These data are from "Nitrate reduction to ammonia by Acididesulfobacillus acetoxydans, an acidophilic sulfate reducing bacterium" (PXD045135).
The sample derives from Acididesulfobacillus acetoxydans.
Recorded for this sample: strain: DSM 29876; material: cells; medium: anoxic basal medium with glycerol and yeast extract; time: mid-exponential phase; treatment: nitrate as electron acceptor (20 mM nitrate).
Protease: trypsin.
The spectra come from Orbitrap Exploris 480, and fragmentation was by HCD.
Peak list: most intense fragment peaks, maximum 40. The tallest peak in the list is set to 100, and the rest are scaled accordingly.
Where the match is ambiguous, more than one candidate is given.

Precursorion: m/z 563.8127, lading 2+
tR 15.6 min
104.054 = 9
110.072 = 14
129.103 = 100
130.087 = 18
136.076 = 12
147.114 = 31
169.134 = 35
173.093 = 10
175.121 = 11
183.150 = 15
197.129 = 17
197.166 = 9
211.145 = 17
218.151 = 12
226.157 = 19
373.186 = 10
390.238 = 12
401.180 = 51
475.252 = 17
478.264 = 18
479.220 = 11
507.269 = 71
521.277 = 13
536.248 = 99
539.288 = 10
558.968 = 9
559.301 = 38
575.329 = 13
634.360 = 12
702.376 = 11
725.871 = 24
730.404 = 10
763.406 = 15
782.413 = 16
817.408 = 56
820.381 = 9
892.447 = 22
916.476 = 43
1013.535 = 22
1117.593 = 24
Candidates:
  LPVDNLAQEK [99%]
Modified residues: none
Precursor mass error: +7.0 ppm
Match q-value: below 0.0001
Protein match: 2-oxoglutarate oxidoreductase (DEACI_2536, A0A8S0XC69)
Protein positions: 112-121
Protein's organism: Acididesulfobacillus acetoxydans
Neutral mass: 1125.611 Da
Order taken from the database: A7-E9
Peak identities:
y1 147.114
y4 475.252
y6 702.376
y7 817.408
y8 916.476
y9 1013.535
y9^2 507.269
b2 211.145
b5 539.288
y1-H2O 129.103
y1-NH3 130.087
b5-H2O 521.277
b6-H2O 634.360
a2 183.150
Likely co-fragmented peptide: KLTTMPKEELMTAAK (3+), giving y2 218.151, y4 390.238, y7 763.406, y8 892.447, y10 1117.593